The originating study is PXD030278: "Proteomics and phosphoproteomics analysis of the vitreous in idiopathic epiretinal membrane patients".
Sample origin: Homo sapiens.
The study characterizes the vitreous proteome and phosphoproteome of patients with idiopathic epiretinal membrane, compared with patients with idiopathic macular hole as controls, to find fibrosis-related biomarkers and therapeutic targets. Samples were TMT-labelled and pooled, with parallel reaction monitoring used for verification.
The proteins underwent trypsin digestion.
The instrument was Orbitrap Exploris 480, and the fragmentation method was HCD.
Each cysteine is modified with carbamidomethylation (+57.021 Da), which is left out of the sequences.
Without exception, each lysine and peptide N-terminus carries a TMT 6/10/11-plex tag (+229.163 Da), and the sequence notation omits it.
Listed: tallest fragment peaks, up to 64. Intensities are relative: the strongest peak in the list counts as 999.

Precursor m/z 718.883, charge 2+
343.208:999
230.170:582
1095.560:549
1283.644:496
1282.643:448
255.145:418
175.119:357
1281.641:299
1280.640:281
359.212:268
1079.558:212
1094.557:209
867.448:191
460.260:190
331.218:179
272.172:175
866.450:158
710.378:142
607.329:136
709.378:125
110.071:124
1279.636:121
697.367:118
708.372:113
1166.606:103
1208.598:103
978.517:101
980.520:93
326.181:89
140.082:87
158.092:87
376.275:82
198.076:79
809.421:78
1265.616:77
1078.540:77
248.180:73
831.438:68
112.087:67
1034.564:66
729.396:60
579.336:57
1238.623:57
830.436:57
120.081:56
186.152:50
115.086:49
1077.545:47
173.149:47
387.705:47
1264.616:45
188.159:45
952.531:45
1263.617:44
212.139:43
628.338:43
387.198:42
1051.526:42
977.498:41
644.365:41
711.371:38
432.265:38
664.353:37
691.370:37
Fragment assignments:
- y3, 343.208
- whole tag, 230.170
- y2-NH3, 255.145
- y1, 175.119
- b1, 359.212
- b8, 1094.557
- b2, 460.260
- a1, 331.218
- y2, 272.172
- b6, 866.450
- precursor-NH3²⁺, 710.378
- b3, 607.329
- b4, 708.372
- y3-NH3, 326.181
- y1-NH3, 158.092
- b5, 809.421
- y10, 1078.540
- immonium R-NH3, 112.087
- y7, 729.396
- a3, 579.336
- y8, 830.436
- immonium F, 120.081
- y6, 628.338
- y9, 977.498
- y7-H2O, 711.371
- a2, 432.265
Potential peptides: {"ETFTTGLDAPR": 0.99}
Modifications: only the fixed ones; Elemental formula: C60[13C]4H102N15[15N]O21; Calculated mass: 1435.7510 Da; Bond coverage: 9 of 10; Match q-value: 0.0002; Protein's organism: Homo sapiens; Measured neutral mass: 1435.751 Da; Stretches of unproven order: L7-D8